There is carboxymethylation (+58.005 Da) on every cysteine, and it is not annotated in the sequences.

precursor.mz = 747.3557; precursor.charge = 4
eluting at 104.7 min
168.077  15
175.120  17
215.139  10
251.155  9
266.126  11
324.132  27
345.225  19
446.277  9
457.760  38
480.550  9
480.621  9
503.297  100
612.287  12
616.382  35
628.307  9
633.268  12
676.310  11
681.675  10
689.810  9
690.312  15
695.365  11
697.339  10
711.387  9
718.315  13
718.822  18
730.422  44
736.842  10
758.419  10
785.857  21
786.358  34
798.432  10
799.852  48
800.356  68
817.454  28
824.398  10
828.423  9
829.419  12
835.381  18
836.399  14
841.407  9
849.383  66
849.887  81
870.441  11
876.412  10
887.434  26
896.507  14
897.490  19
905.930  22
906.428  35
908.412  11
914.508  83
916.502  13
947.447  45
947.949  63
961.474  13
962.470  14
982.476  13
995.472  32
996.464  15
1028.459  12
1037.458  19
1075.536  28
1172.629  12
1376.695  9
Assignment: [Acetyl]-AGH[Oxidation]PFMWNEHLGYVLTCPSNLGTGLR
Confidence in the match: uncertain
Lower-ranked matches: [Acetyl]-AGHPFM[Oxidation]WNEHLGYVLTCPSNLGTGLR - outside chance
Localization is not certain.
Neutral mass: 2985.394 Da
Fragment assignments (best match): y5 503.297 | y9 914.508 | b14^2+ isotope 849.887 | b13^2+ isotope 800.356 | b14^2+ 849.383 | b16-NH3^2+ 947.949 | b13^2+ 799.852 | b16-H2O^2+ 947.447 | y7 730.422 | y9^2+ 457.760 | b15^2+ isotope 906.428 | y6 616.382 | y8 817.454 | y10 1075.536 | b3 324.132 | b15^2+ 905.930 | y9-NH3 897.490 | y3 345.225 | b12^2+ isotope 718.822 | y1 175.120 | b11^2+ isotope 690.312 | y9-H2O 896.507 | b12^2+ 718.315 | b10^2+ 633.268 | b17-NH3^2+ 1028.459 | internal LT 215.139 | b11^2+ 689.810 | y4 446.277

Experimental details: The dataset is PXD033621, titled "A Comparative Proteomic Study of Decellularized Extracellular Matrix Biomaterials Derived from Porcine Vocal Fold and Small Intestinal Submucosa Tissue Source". The sample was obtained from Sus scrofa. The sample: material: vocal fold; treatment: decellularized. Proteolysis was carried out with trypsin. Mass spectrometer: Orbitrap Fusion.